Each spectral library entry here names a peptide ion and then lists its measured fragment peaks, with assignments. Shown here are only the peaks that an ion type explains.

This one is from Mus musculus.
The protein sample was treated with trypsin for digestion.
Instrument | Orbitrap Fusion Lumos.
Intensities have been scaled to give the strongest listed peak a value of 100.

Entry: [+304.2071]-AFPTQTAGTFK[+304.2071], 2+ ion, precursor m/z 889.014
1) 376.252: 100.0% "b1"
2) 523.323: 75.2% "b2"
3) 451.323: 36.0% "y1"
4) 756.464: 32.6% "y4"
5) 305.216: 32.2% "tag ion"
6) 348.257: 27.3% "a1"
7) 1254.703: 27.2% "y9"
8) 495.327: 26.0% "a2"
9) 598.391: 25.0% "y2"
10) 827.497: 23.2% "y5"
11) 928.547: 19.3% "y6"
12) 699.436: 13.4% "y3"
13) 721.427: 12.6% "b4"
14) 950.524: 12.2% "b6"
15) 849.482: 10.9% "b5"
16) 327.167: 6.8% "int PTQ"
17) 1039.587: 6.5% "y7-NH3"
18) 199.110: 6.1% "int PT"
19) 1236.692: 5.9% "y9-H2O"
20) 1021.571: 5.9% "b7"
21) 120.081: 5.6% "imm. F"
22) 101.071: 5.4% "imm. Q"
23) 230.114: 5.1% "int TQ"
24) 1401.767: 4.9% "y10"
25) 309.156: 4.9% "int PTQ-H2O"
26) 181.099: 4.8% "int PT-H2O"
27) 212.104: 4.7% "int TQ-H2O"
28) 428.218: 4.7% "int PTQT"
29) 738.443: 4.6% "y4-H2O"
30) 1157.657: 4.5% "y8"
31) 171.113: 4.2% "int PT-CO"
Match confidence: high

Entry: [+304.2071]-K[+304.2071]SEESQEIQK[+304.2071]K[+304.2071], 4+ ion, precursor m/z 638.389
1) 451.322: 100.0% "y1"
2) 713.889: 80.7% "b7^2"
3) 305.215: 65.7% "tag ion"
4) 649.371: 52.9% "b6^2"
5) 541.821: 33.6% "b4^2"
6) 477.304: 27.7% "b3^2"
7) 585.337: 27.7% "b5^2"
8) 737.515: 24.5% "b1"
9) 562.889: 24.2% "y4^2"
10) 883.619: 24.0% "y2"
11) 770.432: 22.9% "b8^2"
12) 1426.781: 17.0% "b7"
13) 834.470: 14.7% "b9^2"
14) 506.346: 13.8% "y3^2"
15) 369.263: 13.0% "b1^2"
16) 627.411: 12.4% "y5^2"
17) 734.957: 11.7% "y7^2"
18) 907.519: 11.7% "y10^2"
19) 1011.665: 11.7% "y3"
Match confidence: high

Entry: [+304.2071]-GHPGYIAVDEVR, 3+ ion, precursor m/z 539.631
1) 499.297: 100.0% "b2"
2) 175.120: 97.8% "y1"
3) 110.072: 64.8% "imm. H"
4) 688.362: 56.0% "y6"
5) 362.238: 51.4% "b1"
6) 327.190: 49.9% "b4^2"
7) 155.082: 48.9% "int PG"
8) 471.302: 47.9% "a2"
9) 136.076: 47.5% "imm. Y"
10) 274.188: 47.2% "y2"
11) 403.233: 32.2% "y3"
12) 158.093: 30.5% "y1-NH3"
13) 801.449: 25.6% "y7"
14) 1022.540: 25.5% "y9 iso1"
15) 318.146: 25.5% "int PGY"
16) 1021.544: 23.6% "y9"
17) 250.153: 19.3% "b2^2"
18) 617.328: 15.5% "y5"
19) 1118.601: 14.4% "y10"
20) 518.262: 13.9% "y4"
21) 409.222: 12.3% "b5^2 iso1"
22) 408.720: 12.1% "b5^2"
23) 305.215: 10.4% "tag ion"
24) 245.078: 9.6% "int DE"
25) 112.087: 9.4% "imm. R-NH3"
26) 171.114: 8.9% "int AV"
27) 257.164: 8.6% "y2-NH3"
Match confidence: high

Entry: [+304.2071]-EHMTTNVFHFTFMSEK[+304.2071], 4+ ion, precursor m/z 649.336
1) 110.072: 100.0% "imm. H"
2) 120.081: 42.4% "imm. F"
3) 434.259: 38.3% "b1"
4) 559.287: 29.2% "b7^2"
5) 509.753: 29.1% "b6^2"
6) 451.323: 27.9% "y1"
7) 571.318: 26.6% "b2"
8) 667.396: 23.1% "y3"
9) 286.164: 17.3% "b2^2"
10) 104.053: 16.0% "imm. M"
11) 500.747: 14.5% "b6-H2O^2"
12) 305.215: 11.6% "tag ion"
13) 406.263: 9.9% "a1"
14) 580.367: 8.0% "y2"
15) 632.824: 7.8% "b8^2"
16) 285.136: 7.3% "int FH"
17) 543.320: 7.2% "a2"
18) 798.442: 6.7% "y4"
19) 402.208: 6.0% "b4^2"
20) 1264.643: 5.9% "b8"
21) 393.204: 5.8% "b4-H2O^2"
22) 257.141: 5.5% "int FH-CO"
23) 816.407: 5.0% "b11-H2O^2"
24) 701.346: 4.9% "b9^2"
25) 1117.576: 4.7% "b7"
26) 945.505: 4.7% "y5"
27) 102.056: 4.6% "imm. E"
28) 351.685: 4.4% "b3^2"
29) 452.731: 4.3% "b5^2"
30) 550.285: 4.2% "b7-H2O^2"
31) 1018.500: 4.1% "b6"
32) 1046.547: 4.0% "y6"
33) 702.367: 3.8% "b3"
34) 467.906: 3.6% "b9^3"
35) 803.404: 3.1% "b4"
36) 216.098: 2.7% "int TN"
37) 533.250: 2.4% "int FHFT"
Match confidence: high

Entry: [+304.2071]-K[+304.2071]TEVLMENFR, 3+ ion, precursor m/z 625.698
1) 175.120: 100.0% "y1"
2) 120.081: 86.1% "imm. F"
3) 305.217: 54.3% "tag ion"
4) 436.233: 42.1% "y3"
5) 533.846: 40.2% "b4^2"
6) 590.385: 33.4% "b5^2"
7) 1138.572: 32.8% "y9"
8) 484.311: 31.5% "b3^2"
9) 908.479: 28.0% "y7"
10) 809.406: 26.9% "y6"
11) 696.319: 26.7% "y5"
12) 158.094: 25.5% "y1-NH3"
13) 104.054: 24.9% "imm. M"
14) 419.203: 24.0% "y3-NH3"
15) 565.277: 19.6% "y4"
16) 322.191: 18.6% "y2"
17) 305.166: 17.8% "y2-NH3"
18) 655.905: 15.2% "b6^2"
19) 112.087: 14.8% "imm. R-NH3"
Match confidence: high

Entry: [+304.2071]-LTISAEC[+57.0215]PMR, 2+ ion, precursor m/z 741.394
1) 418.301: 100.0% "b1"
2) 305.216: 91.7% "tag ion"
3) 175.120: 63.5% "y1"
4) 1064.473: 61.2% "y9"
5) 563.249: 57.6% "y4"
6) 386.186: 52.8% "y3-NH3"
7) 519.343: 46.9% "b2"
8) 719.467: 41.7% "b4"
9) 403.216: 40.8% "y3"
10) 546.217: 36.9% "y4-NH3"
11) 158.093: 27.1% "y1-NH3"
Match confidence: high